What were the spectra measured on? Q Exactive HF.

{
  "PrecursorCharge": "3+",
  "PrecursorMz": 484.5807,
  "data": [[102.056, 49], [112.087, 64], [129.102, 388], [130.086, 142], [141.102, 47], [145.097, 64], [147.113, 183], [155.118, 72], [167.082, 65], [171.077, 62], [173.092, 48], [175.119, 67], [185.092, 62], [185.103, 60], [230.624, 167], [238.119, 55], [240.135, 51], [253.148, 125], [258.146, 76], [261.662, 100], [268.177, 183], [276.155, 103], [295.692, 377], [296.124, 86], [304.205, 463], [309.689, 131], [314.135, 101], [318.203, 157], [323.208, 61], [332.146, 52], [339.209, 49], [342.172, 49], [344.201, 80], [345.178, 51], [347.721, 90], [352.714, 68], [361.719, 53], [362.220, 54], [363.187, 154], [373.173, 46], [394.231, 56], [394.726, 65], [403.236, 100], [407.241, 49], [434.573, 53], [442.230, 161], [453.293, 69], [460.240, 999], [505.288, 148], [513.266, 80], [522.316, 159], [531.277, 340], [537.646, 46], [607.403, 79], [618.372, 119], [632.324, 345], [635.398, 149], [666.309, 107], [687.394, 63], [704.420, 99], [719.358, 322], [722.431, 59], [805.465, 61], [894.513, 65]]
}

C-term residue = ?
K, lysine.

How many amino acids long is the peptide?
Its length is 13 residues.

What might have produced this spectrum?
KRPAS[Phospho]LSTAPSEK [high, 99%]

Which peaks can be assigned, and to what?
147.113 = y1, 276.155 = y2, 363.187 = y3, 460.240 = y4, 230.624 = y4^2, 531.277 = y5, 632.324 = y6, 719.358 = y7, 453.293 = b4, 129.102 = y1-18, 130.086 = y1-17, 258.146 = y2-18, 345.178 = y3-18, 173.092 = y3-18^2, 442.230 = y4-18, 513.266 = y5-18, 268.177 = b2-17, 522.316 = b5-98, 261.662 = b5-98^2, 635.398 = b6-98, 318.203 = b6-98^2, 722.431 = b7-98, 361.719 = b7-98^2, 894.513 = b9-98, 167.082 = int(PS-18), 185.092 = int(PS), 296.124 = int(PSE-18), 314.135 = int(PSE), 102.056 = imm. E, 112.087 = imm. R-17

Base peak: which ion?
The peak at m/z 460.240 comes from y4, that is, the last 4 residues (PSEK), charge 1+.

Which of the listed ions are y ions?
y1, y2, y3, y4, y5, y6 and y7.